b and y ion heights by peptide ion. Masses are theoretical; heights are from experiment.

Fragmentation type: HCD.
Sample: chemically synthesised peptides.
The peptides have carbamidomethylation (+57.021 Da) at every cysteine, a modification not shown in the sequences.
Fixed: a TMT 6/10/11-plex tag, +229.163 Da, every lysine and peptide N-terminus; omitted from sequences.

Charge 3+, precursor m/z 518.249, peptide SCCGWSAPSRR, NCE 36
166.114 2 y2 2+
175.119 72 y1
258.156 26 y4 2+
293.675 13 y5 2+
317.202 6 b1
331.220 1 y2
337.191 17 y6 2+
418.252 4 y3
430.230 8 y7 2+
458.741 5 y8 2+
477.233 17 b2
515.305 44 y4
538.756 4 y9 2+
586.342 14 y5
618.772 6 y10 2+
637.264 21 b3
673.374 27 y6
689.813 24 b10 2+
694.285 100 b4
859.453 3 y7
880.364 20 b5
916.475 3 y8
967.396 18 b6
1038.433 9 b7
1222.518 2 b9

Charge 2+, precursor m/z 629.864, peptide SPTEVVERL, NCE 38
132.102 6 y1
288.203 42 y2
317.202 100 b1
417.246 4 y3
515.303 12 b3
516.314 9 y4
564.317 40 b8 2+
615.382 27 y5
644.345 95 b4
743.414 81 b5
744.425 31 y6
842.482 29 b6
845.473 10 y7
942.525 69 y8
971.525 22 b7

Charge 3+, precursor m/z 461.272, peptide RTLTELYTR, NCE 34
175.119 84 y1
193.639 20 b1 2+
220.119 5 y3 2+
244.163 23 b2 2+
276.167 27 y2
276.661 8 y4 2+
300.705 7 b3 2+
351.229 12 b4 2+
386.271 2 b1
391.706 2 y6 2+
415.750 100 b5 2+
439.230 63 y3
472.292 73 b6 2+
552.314 45 y4
553.824 44 b7 2+
604.348 18 b8 2+
681.357 23 y5
782.404 14 y6
830.493 6 b5
895.488 7 y7
943.577 7 b6
996.536 3 y8

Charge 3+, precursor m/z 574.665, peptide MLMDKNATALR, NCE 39
175.119 100 y1
288.203 8 y2
359.240 6 y3
361.211 38 b1
460.288 9 y4
474.295 27 b2
501.816 79 y7 2+
531.325 11 y5
539.314 24 b5 2+
559.330 11 y8 2+
596.335 41 b6 2+
605.335 11 b3
624.850 16 y9 2+
631.854 32 b7 2+
645.368 9 y6
681.392 30 y10 2+
682.378 49 b8 2+
717.896 39 b9 2+
720.362 42 b4
774.438 27 b10 2+
1117.653 2 y8

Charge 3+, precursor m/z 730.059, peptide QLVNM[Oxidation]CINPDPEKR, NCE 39
175.119 9 y1
266.692 22 y2 2+
358.229 19 b1
379.740 100 y4 2+
471.313 16 b2
485.780 3 y6 2+
532.377 4 y2
542.801 1 y7 2+
570.381 13 b3
599.343 2 y8 2+
679.358 1 y9 2+
684.424 10 b4
758.472 17 y4
831.460 1 b5
970.552 3 y6
1084.595 2 y7

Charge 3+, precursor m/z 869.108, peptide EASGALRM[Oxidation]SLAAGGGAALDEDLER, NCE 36
175.119 77 y1
304.162 5 y2
359.213 28 b1
417.246 100 y3
430.250 13 b2
457.766 23 b7 2+
517.282 5 b3
532.273 26 y4
574.303 8 b4
574.800 3 b9 2+
631.342 5 b10 2+
645.341 36 b5
661.315 87 y5
666.861 8 b11 2+
702.379 8 b12 2+
730.890 3 b13 2+
758.425 26 b6
776.342 13 y6
787.912 10 b15 2+
823.430 15 b16 2+
858.949 18 b17 2+
889.426 15 y7
914.526 3 b7
915.491 5 b18 2+
960.463 15 y8
973.004 18 b19 2+
1031.500 8 y9
1037.526 5 b20 2+
1088.522 10 y10
1095.039 18 b21 2+
1124.055 5 y23 2+
1145.543 18 y11
1202.565 44 y12
1216.102 5 b23 2+
1273.602 33 y13
1344.639 26 y14
1457.723 10 y15
1544.755 10 y16

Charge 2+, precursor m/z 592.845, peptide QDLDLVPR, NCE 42
175.119 21 y1
272.172 37 y2
358.229 13 b1
371.240 5 y3
473.256 34 b2
484.324 63 y4
586.340 8 b3
599.351 4 y5
701.367 100 b4
712.435 21 y6
814.451 32 b5
827.462 7 y7
913.519 7 b6

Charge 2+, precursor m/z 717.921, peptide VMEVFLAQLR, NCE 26
175.119 61 y1
288.203 7 y2
329.239 100 b1
416.262 7 y3
460.279 29 b2
487.299 12 y4
589.322 45 b3
600.383 15 y5
688.390 35 b4
747.451 25 y6
835.459 37 b5
846.520 38 y7
948.543 34 b6
975.562 26 y8
1019.580 28 b7
1106.603 82 y9
1147.638 25 b8
1260.722 19 b9

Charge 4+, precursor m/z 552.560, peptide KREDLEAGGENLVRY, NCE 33
182.081 8 y1
248.515 2 b2 3+
275.671 5 y4 2+
291.529 2 b3 3+
294.218 2 b1 2+
329.871 100 b4 3+
332.692 3 y5 2+
338.182 27 y2
367.566 7 b5 3+
372.268 1 b2 2+
410.580 57 b6 3+
434.259 34 b7 3+
437.251 75 y3
453.266 45 b8 3+
472.273 55 b9 3+
494.303 23 b4 2+
515.288 69 b10 3+
550.335 45 y4
550.845 6 b5 2+
553.302 65 b11 3+
590.997 5 b12 3+
615.366 48 b6 2+
650.885 24 b7 2+
664.378 70 y5
679.396 32 b8 2+
707.906 64 b9 2+
772.428 42 b10 2+
793.420 8 y6
829.449 38 b11 2+
850.442 9 y7
885.991 3 b12 2+
907.463 14 y8
978.500 6 y9
1220.627 7 y11

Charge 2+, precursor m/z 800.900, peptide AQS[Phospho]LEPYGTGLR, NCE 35
175.119 48 y1
288.203 3 y2
301.207 56 b1
345.224 6 y3
429.266 31 b2
446.272 5 y4
503.294 10 y5
763.410 100 y7
838.391 12 b5
892.452 12 y8
1005.536 16 y9

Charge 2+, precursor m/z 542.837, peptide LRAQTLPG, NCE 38
173.092 100 y2
286.176 3 y3
343.254 1 b1
349.729 5 b4 2+
400.253 43 b5 2+
456.795 42 b6 2+
499.355 2 b2
505.321 6 b7 2+
570.393 3 b3
698.451 2 b4
742.421 1 y7
799.499 15 b5
912.583 19 b6

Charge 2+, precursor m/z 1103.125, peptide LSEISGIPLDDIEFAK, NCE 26
343.254 8 b1
376.276 12 y1
430.286 4 b2
447.313 9 y2
559.329 14 b3
594.381 13 y3
672.413 19 b4
723.424 5 y4
759.445 13 b5
816.466 12 b6
836.508 17 y5
929.551 100 b7
951.535 22 y6
1026.603 1 b8
1066.562 5 y7
1139.687 4 b9
1254.714 15 b10
1276.699 87 y9
1369.741 12 b11
1389.783 2 y10
1446.804 9 y11
1482.825 2 b12
1533.836 13 y12
1611.868 4 b13
1758.936 2 b14
1775.963 1 y14
1829.973 3 b15
1862.995 4 y15